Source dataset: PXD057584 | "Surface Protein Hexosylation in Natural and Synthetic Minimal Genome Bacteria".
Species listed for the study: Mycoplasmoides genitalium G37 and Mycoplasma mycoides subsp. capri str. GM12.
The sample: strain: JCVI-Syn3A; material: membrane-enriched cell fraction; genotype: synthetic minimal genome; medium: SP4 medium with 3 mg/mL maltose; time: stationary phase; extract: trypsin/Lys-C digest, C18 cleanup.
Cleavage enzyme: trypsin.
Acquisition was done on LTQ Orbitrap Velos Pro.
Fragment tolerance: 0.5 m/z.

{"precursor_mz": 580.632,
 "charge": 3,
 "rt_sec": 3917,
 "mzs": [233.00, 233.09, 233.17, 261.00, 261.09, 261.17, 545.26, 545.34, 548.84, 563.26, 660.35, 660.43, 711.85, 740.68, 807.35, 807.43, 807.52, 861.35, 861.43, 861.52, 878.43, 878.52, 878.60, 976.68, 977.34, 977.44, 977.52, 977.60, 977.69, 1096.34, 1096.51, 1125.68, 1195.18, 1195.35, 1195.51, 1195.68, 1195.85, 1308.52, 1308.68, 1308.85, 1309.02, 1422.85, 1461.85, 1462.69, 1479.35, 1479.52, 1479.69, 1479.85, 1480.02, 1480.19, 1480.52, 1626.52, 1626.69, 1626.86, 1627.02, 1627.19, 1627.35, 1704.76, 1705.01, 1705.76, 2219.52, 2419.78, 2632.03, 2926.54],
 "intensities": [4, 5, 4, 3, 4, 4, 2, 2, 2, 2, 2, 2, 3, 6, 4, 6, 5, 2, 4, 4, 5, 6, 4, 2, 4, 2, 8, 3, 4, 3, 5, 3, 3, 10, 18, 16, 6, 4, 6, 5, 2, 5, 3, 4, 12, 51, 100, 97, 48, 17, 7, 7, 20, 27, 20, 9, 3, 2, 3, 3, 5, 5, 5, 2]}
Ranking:
#1 IFGNIVNDHNIEQAR (firm, 98%)
Modifications: none; Chemical formula: C75H118N24O24; Calculated monoisotopic mass: 1738.8751 Da; Share of listed intensity explained: 30%; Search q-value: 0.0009; Source protein: Energy-coupling factor transporter ATP-binding protein EcfA1 (ecfA1, Q6MSQ1); Position in protein: 200-214; Neutral mass: 1738.874 Da; Stretches of unproven order: N7-N10, I11-R15
Interpreted peaks:
- a2, 233.09
- b2, 261.09
- b5, 545.34
- y9++, 548.84
- b10++, 563.26
- y12++, 711.85
- y13++, 740.68
- y9, 1096.51
- y10, 1195.51
- y11, 1308.68
- y12, 1422.85
- y13-H2O, 1461.85
- y13-NH3, 1462.69
- y13, 1479.69
- y14, 1626.86